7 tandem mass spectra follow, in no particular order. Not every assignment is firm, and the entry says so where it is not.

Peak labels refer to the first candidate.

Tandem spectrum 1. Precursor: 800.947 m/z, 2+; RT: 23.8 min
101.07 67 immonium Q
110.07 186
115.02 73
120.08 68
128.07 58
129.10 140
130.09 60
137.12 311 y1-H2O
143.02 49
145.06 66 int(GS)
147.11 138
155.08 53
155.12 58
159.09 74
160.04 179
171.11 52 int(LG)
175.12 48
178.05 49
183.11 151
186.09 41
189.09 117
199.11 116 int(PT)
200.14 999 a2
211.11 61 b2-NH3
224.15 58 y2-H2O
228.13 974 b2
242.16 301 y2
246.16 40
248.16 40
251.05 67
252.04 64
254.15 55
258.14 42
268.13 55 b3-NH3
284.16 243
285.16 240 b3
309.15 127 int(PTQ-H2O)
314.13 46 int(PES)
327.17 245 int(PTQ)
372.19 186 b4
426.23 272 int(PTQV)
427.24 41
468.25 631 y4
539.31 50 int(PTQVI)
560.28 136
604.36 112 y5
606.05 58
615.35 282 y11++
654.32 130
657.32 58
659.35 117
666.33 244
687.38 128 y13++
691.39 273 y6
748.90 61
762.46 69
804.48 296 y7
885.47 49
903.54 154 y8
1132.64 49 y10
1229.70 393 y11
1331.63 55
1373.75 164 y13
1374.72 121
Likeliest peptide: NLGSPTQVISK[Label:13C(6)15N(2)]PESK[Label:13C(6)15N(2)]
Estimated probability: 0.99
Close rivals: none found
Modifications: a heavy SILAC label on K11 and a heavy SILAC label on K15 | Elemental formula: C56[13C]12H117N15[15N]4O24 | Matched intensity: 67% | Backbone bonds with an ion: 10 of 14 | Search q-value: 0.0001 | From protein: TERF1-interacting nuclear factor 2 (TINF2, Q9BSI4) | Residues: 292-306 | Measured neutral mass: 1599.879 Da

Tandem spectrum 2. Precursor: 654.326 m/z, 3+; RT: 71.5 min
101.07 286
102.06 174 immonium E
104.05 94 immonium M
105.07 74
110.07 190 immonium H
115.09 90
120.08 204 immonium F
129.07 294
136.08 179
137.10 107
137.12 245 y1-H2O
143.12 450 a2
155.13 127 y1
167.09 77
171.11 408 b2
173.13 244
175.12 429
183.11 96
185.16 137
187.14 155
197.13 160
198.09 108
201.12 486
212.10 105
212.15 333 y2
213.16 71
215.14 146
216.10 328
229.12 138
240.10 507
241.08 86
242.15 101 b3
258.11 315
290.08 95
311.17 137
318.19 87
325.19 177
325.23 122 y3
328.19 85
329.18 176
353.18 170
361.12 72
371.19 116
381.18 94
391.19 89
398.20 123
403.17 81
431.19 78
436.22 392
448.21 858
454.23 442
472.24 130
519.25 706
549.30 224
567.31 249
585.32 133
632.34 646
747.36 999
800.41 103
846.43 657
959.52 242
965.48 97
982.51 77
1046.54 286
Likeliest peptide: VAAC[Carbamidomethyl]ELLHSMVM[Oxidation]FMLGK[Label:13C(6)15N(2)]
Estimated probability: 0.15
Close rivals: VAAC[Carbamidomethyl]ELLHSM[Oxidation]VMFMLGK[Label:13C(6)15N(2)] (prob. 0.10); VAAC[Carbamidomethyl]ELLHSMVMFM[Oxidation]LGK[Label:13C(6)15N(2)] (prob. 0.05)
The doubt is over which residue is modified.
Measured neutral mass: 1959.956 Da

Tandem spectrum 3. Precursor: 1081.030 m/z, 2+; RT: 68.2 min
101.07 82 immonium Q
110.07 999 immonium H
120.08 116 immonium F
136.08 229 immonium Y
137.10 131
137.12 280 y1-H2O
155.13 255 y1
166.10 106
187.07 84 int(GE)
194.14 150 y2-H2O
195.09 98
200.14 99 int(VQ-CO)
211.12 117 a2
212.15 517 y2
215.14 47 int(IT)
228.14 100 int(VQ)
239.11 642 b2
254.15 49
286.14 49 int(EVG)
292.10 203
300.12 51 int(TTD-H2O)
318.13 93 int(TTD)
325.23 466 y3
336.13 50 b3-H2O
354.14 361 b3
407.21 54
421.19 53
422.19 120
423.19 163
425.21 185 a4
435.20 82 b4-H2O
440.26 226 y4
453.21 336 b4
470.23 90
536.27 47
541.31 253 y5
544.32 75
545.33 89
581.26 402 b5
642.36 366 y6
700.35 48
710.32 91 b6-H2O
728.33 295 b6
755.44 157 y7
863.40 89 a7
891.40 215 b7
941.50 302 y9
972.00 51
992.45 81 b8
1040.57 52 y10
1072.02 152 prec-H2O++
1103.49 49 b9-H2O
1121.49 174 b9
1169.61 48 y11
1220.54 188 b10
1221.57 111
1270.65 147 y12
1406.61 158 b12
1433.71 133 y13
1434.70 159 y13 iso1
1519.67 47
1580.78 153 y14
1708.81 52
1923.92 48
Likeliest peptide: HTDVQFYTEVGEITTDLGK[Label:13C(6)15N(2)]
Estimated probability: 0.99
Close rivals: none found
Modifications: a heavy SILAC label on K19 | Elemental formula: C89[13C]6H145N21[15N]2O34 | Matched intensity: 85% | Backbone bonds with an ion: 16 of 18 | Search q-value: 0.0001 | From protein: FACT complex subunit SPT16 (SUPT16H, Q9Y5B9) | Residues: 735-753 | Measured neutral mass: 2160.045 Da

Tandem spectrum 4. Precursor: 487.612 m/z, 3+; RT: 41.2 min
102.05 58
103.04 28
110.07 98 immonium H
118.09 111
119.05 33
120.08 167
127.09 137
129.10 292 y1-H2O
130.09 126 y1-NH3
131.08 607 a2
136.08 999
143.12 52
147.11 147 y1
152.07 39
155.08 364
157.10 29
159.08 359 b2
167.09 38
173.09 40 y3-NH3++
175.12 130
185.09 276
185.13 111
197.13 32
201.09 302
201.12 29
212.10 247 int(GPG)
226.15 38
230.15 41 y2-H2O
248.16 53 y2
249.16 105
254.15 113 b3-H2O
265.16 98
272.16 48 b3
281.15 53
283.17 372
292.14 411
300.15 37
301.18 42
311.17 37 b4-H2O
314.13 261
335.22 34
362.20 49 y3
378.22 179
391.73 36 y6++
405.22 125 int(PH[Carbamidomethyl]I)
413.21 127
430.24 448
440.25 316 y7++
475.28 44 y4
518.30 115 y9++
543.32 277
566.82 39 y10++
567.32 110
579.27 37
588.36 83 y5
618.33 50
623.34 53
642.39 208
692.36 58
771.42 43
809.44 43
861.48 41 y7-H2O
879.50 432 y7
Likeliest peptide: SALGPGVPH[Carbamidomethyl]IINTK
Estimated probability: 0.90
Close rivals: none found
Modifications: carbamidomethylation on H9 | Elemental formula: C65H109N19O19 | Matched intensity: 37% | Backbone bonds with an ion: 11 of 13 | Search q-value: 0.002 | From protein: DNA-directed RNA polymerase I subunit RPA49 (POLR1E, Q9GZS1) | Residues: 296-309 | Measured neutral mass: 1459.814 Da

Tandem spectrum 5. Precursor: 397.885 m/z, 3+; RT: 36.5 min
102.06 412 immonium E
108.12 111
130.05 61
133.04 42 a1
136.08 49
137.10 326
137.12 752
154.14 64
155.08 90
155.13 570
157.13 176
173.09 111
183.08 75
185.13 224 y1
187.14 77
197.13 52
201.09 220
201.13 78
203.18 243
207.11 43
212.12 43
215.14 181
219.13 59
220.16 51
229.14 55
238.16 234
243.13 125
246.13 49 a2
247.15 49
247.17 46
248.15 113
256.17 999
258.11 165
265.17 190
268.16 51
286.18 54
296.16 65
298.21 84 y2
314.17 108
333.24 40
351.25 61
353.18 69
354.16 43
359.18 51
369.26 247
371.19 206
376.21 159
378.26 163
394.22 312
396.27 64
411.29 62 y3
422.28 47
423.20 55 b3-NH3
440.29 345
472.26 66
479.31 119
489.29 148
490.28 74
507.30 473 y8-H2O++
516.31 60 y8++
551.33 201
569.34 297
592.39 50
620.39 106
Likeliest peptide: C[Carbamidomethyl]LR[Label:13C(6)15N(4)]PEDILR[Label:13C(6)15N(4)]
Estimated probability: 0.40
Close rivals: none found
Measured neutral mass: 1190.633 Da

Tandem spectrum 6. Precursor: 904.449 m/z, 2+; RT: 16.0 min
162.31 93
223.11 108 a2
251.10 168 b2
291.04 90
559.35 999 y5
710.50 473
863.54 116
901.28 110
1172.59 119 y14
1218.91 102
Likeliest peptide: SYLSGGAGAAGGGGADPGNK[Label:13C(6)15N(2)]K[Label:13C(6)15N(2)]
Estimated probability: 0.60
Close rivals: none found
Measured neutral mass: 1806.883 Da

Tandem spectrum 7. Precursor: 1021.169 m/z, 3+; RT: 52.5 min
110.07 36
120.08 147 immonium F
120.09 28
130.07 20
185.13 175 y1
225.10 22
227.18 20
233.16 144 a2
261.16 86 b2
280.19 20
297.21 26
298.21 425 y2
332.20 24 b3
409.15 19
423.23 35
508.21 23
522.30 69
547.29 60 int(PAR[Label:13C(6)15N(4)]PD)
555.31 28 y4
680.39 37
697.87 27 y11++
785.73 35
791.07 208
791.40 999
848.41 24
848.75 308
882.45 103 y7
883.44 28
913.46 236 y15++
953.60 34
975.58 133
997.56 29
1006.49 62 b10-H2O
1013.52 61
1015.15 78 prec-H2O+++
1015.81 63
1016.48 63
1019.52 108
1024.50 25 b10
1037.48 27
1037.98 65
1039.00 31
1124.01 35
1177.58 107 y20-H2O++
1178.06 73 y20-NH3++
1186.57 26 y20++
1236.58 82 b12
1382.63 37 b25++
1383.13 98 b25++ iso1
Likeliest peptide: FLAADGDPAR[Label:13C(6)15N(4)]PDGSWTFAQR[Label:13C(6)15N(4)]PTEQELR[Label:13C(6)15N(4)]
Estimated probability: 0.90
Close rivals: none found
Modifications: a heavy SILAC label on R10, a heavy SILAC label on R20 and a heavy SILAC label on R27 | Elemental formula: C115[13C]18H199N27[15N]12O43 | Matched intensity: 44% | Backbone bonds with an ion: 10 of 26 | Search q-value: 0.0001 | From protein: Activator of basal transcription 1 (ABT1, Q9ULW3) | Residues: 195-221 | Measured neutral mass: 3060.485 Da

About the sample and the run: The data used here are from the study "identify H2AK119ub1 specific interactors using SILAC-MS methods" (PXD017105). organism=Homo sapiens. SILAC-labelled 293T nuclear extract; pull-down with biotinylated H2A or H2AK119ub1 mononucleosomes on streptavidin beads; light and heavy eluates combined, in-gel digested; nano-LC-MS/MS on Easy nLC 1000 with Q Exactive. Recorded for this sample: strain: HEK293T; material: nuclear extract pull-down; extract: mononucleosome pull-down, in-gel digest; bait: H2AK119ub1 mononucleosome and unmodified H2A mononucleosome mixed. The sample was digested using trypsin. Spectra were acquired by HCD fragmentation; the instrument was Q Exactive.